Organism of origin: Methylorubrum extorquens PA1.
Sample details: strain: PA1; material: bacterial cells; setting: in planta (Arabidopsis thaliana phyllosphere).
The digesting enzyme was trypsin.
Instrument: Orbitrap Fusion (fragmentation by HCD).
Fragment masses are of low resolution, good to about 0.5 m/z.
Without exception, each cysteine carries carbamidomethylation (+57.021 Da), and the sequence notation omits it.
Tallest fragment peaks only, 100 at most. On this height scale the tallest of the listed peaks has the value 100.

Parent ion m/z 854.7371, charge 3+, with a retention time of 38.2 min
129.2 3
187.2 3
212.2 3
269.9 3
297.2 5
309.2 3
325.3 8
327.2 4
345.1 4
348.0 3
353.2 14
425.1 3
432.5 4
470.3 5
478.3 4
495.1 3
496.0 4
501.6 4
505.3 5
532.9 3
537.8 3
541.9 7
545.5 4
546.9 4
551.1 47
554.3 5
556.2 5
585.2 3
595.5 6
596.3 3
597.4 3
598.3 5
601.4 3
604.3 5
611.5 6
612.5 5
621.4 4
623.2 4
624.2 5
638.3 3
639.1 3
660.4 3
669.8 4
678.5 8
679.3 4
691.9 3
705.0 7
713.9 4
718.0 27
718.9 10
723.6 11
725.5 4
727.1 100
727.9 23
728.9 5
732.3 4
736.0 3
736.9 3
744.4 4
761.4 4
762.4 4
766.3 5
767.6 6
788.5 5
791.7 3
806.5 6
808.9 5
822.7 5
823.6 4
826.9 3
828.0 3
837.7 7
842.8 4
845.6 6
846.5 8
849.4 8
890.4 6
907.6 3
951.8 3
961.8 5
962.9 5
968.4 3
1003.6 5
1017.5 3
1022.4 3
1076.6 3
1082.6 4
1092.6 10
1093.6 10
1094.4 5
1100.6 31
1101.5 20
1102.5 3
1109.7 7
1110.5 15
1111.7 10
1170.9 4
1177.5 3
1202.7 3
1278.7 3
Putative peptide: QSEPAKPGDEAPPGTPGTGENLCPR 99%
Mods: only the fixed ones
Bond coverage: 8 of 24
From protein: Chaperone protein DnaJ (Mchl_5172, B7KUZ5)
Location: 3-27
Organism: Methylorubrum extorquens
Precursor neutral mass: 2561.189 Da
Specificity: one end was not made by the enzyme
Order not shown by the fragments: Q1-E3, P4-E10, P13-T15, G17-T18, E20-R25
Fragment ions: {"327.2": "b(3)-H2O", "345.1": "b(3)", "551.1": "y(10)++", "678.5": "y(13)++", "718.0": "y(14)-H2O++", "727.1": "y(14)++", "762.4": "y(15)++", "788.5": "y(6)", "845.6": "y(7)", "1003.6": "y(9)", "1092.6": "b(11)-H2O", "1100.6": "y(10)", "1101.5": "y(10) M+1", "1110.5": "b(11)", "1111.7": "b(11) M+1"}